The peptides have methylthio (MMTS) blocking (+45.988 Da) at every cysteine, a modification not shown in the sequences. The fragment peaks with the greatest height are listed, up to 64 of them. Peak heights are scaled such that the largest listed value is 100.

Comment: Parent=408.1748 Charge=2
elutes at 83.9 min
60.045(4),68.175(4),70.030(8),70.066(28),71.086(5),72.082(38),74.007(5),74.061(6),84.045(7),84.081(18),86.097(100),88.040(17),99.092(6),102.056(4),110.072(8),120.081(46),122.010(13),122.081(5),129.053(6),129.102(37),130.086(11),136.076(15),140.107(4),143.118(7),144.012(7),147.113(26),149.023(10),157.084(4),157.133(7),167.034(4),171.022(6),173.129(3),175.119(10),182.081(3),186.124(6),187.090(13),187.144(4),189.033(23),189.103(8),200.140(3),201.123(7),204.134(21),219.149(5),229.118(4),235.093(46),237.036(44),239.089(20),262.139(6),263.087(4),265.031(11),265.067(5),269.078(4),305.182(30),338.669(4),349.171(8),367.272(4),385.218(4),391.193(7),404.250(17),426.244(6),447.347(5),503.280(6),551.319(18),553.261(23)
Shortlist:
#1 DCFVTGK - highly likely
Mods: only the fixed ones | Formula: C34H54N8O11S2 | Backbone bonds with an ion: 5 of 6 | Source protein: Ribosome biogenesis protein BMS1 homolog (BMS1, Q14692) | Taxon: Homo sapiens | Observed mass: 814.335 Da
Peak labels: 147.113 y1+ | 204.134 y2+ | 305.182 y3+ | 404.250 y4+ | 551.319 y5+ | 265.031 b2+ | 129.102 y1-H2O+ | 130.086 y1-NH3+ | 186.124 y2-H2O+ | 88.040 a1+ | 237.036 a2+ | 72.082 V immonium | 74.061 T immonium | 84.081 K-NH3 immonium | 120.081 F immonium

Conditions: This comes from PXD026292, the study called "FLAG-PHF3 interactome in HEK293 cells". The biological source of the sample is Homo sapiens. Proteins were cut into peptides with trypsin. Spectra were recorded on Q Exactive using HCD fragmentation.